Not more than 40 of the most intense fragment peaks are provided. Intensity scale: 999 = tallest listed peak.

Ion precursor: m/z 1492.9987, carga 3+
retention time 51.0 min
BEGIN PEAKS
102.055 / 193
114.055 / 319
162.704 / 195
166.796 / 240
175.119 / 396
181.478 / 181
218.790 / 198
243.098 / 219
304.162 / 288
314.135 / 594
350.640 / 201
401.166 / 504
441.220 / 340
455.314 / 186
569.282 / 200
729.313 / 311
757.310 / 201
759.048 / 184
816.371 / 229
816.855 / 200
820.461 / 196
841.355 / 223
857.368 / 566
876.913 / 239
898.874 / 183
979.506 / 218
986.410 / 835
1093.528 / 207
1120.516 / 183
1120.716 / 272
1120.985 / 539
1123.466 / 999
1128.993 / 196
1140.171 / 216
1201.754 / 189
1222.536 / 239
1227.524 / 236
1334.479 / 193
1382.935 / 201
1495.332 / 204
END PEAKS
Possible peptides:
  [Acetyl]-AEASSDPGAEEREELLGPTAQWSVEDEEEAVHEQC[Carbamidomethyl]QHER - probable
Modifications: acetylation on the N-terminus and carbamidomethylation on C35
Share of listed intensity explained: 51%
Backbone bonds with an ion: 13 of 38
From protein: Lymphocyte-specific protein 1 (LSP1, P33241)
Observed mass: 4475.974 Da
Order taken from the database: S5-A30
Ions assigned: 102.06 -> immonium E, 114.06 -> b1, 175.12 -> y1, 243.10 -> b2, 304.16 -> y2, 314.14 -> b3, 401.17 -> b4, 441.22 -> y3, 569.28 -> y4, 729.31 -> y5, 857.37 -> y6, 986.41 -> y7, 1123.47 -> y8, 1222.54 -> y9

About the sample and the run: The sample is from Homo sapiens. Peptides were produced with trypsin as the protease. These are HCD spectra.